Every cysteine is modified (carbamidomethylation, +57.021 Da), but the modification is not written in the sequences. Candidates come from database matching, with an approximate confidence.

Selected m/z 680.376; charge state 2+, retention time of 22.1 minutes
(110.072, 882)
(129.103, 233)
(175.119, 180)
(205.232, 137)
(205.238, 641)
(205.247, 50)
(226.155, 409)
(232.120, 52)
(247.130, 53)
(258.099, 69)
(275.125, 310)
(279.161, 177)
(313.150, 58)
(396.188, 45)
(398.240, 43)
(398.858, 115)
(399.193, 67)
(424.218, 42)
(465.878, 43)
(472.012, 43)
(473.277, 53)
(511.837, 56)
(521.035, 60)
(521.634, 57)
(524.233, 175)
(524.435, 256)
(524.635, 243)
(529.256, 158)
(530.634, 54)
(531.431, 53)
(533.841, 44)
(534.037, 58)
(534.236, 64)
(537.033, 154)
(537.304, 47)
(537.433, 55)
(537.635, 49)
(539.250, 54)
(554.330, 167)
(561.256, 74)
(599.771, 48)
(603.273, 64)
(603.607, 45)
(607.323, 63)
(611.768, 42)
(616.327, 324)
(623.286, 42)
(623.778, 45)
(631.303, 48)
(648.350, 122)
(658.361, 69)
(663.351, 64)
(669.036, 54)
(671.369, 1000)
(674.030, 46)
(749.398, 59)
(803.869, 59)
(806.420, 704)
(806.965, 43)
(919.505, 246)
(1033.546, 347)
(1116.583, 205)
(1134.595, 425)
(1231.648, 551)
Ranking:
1. KPTNLGTSCLLR (0.99)
Theoretical neutral mass: 1358.7340 Da
Explained intensity: 48%
Bonds covered: 8 of 11
Order not shown by the fragments: S8-L11
Ion assignments:
- 175.119: y1
- 226.155: b2
- 313.150: internal PTN
- 424.218: b4-NH3
- 537.304: b5-NH3
- 554.330: b5
- 607.323: y11-H2O(2+)
- 616.327: y11(2+)
- 648.350: y5
- 671.369: prec-H2O(2+)
- 749.398: y6
- 806.420: y7
- 919.505: y8
- 1033.546: y9
- 1116.583: y10-H2O
- 1134.595: y10
- 1231.648: y11

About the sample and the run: This sample is of Homo sapiens origin. Recorded for this sample: strain: U2OS; material: cells; method: Q Exactive HF; fraction: F6. Protease: trypsin. The fragments were produced by HCD.